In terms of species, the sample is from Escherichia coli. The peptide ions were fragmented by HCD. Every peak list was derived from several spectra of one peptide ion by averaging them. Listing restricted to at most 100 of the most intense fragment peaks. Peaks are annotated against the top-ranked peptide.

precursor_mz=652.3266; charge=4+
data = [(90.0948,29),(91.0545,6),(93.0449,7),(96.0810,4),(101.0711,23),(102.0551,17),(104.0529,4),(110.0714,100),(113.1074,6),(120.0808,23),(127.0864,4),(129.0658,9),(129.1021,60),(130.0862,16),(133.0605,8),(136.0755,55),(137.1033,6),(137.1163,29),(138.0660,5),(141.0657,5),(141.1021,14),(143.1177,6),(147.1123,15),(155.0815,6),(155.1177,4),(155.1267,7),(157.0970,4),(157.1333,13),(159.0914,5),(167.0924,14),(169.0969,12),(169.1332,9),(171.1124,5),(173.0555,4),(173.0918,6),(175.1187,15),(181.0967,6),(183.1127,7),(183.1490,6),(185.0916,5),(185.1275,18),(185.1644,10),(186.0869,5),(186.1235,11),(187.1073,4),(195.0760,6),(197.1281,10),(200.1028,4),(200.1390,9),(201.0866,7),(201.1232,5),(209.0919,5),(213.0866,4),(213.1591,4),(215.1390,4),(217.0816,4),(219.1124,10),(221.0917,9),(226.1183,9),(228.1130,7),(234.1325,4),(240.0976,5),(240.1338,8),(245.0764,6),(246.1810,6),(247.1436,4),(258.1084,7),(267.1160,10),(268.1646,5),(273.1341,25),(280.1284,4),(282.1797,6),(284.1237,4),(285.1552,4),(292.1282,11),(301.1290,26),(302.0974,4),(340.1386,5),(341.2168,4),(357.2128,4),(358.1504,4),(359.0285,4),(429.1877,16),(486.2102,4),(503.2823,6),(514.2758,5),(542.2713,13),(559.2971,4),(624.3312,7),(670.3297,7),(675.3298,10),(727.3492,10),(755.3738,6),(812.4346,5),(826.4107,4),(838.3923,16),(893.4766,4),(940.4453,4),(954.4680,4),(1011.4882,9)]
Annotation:
m/z 147.1123: y1
m/z 246.1810: y2
m/z 503.2823: y4
m/z 675.3298: y6
m/z 838.3923: y7
m/z 301.1290: b2
m/z 358.1504: b3
m/z 429.1877: b4
m/z 542.2713: b5
m/z 670.3297: b6
m/z 727.3492: b7
m/z 129.1021: y1-H2O
m/z 130.0862: y1-NH3
m/z 357.2128: y3-NH3
m/z 340.1386: b3-H2O
m/z 273.1341: a2
m/z 514.2758: a5
m/z 285.1552: internal-GLN
m/z 292.1282: internal-YGA
m/z 302.0974: internal-GDE
m/z 101.0711: immonium Q
m/z 102.0551: immonium E
m/z 110.0714: immonium H
m/z 136.0755: immonium Y
Hits:
1. HYGALQGLNKAETAEK[+57.0215]YGDEQVK (confidence 0.40)
2. HYGALQGLNK[+57.0215]AETAEKYGDEQVK (confidence 0.40)
3. HYGALQGLNKAETAE[+57.0215]KYGDEQVK (confidence 0.10)
4. HYGALQGLNKAE[+57.0215]TAEKYGDEQVK (confidence 0.10)
Protein: 2,3-bisphosphoglycerate-dependent phosphoglycerate mutase (gpmA, P62707); Position in protein: 91-113; Species: Escherichia coli